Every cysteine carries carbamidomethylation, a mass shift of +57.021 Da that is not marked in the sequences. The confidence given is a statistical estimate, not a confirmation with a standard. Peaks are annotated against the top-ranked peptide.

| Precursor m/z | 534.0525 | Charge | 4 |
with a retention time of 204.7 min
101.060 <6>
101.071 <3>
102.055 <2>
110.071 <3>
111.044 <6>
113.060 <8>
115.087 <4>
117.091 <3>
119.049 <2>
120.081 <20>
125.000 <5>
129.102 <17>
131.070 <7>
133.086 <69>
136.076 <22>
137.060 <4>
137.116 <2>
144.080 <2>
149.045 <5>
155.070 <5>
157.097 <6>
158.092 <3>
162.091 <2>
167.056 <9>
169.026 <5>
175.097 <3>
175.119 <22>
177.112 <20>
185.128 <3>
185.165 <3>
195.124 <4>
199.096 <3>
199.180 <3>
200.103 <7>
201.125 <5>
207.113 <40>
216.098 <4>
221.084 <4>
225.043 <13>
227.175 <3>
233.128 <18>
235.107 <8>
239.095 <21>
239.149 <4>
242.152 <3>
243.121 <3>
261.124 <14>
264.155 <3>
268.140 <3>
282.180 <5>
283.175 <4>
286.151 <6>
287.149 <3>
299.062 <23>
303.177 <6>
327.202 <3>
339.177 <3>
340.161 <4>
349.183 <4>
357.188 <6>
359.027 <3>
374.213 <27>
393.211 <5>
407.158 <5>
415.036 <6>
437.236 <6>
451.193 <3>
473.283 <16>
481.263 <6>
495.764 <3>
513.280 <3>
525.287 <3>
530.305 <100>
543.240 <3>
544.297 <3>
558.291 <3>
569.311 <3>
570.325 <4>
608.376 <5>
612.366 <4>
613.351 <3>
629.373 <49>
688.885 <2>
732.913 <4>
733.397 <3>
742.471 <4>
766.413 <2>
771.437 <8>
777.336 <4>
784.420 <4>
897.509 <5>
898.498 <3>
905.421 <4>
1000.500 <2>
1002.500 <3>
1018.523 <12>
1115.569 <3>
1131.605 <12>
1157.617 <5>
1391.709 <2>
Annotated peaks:
| m/z | ion |
|---|---|
| 175.119 | y1 |
| 303.177 | y2 |
| 374.213 | y3 |
| 473.283 | y4 |
| 530.305 | y5 |
| 629.373 | y6 |
| 235.107 | b2 |
| 407.158 | b4 |
| 777.336 | b7 |
| 905.421 | b8 |
| 1018.523 | b9 |
| 1131.605 | b10 |
| 1391.709 | b12 |
| 158.092 | y1-NH3 |
| 286.151 | y2-NH3 |
| 357.188 | y3-NH3 |
| 513.280 | y5-NH3 |
| 1000.500 | b9-H2O |
| 207.113 | a2 |
| 129.102 | internal VG-CO |
| 157.097 | internal VG |
| 199.180 | internal LL-CO |
| 200.103 | internal AQ |
| 227.175 | internal LL |
| 233.128 | internal PY-CO |
| 261.124 | internal PY |
| 327.202 | internal VGVA |
| 101.071 | imm. Q |
| 102.055 | imm. E |
| 120.081 | imm. F |
| 136.076 | imm. Y |
Top candidate: SFGDLQEKLLPYIVGVAQR, 99%
Modified residues: none
Formula: C98H157N25O28
Explained intensity: 53%
Cleavages seen: 13 of 18
Source protein: Collagen alpha-3(VI) chain (COL6A3, P12111)
Position in protein: 407-425
Protein's organism: Homo sapiens
Stretches of unproven order: S1-F2, G3-D4, L5-E7, P11-Y12

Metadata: Species sampled: Homo sapiens. Sample conditions: material: breast tumour tissue (FFPE) spiked with super-SILAC mix. enzyme=trypsin. Fragmentation | HCD.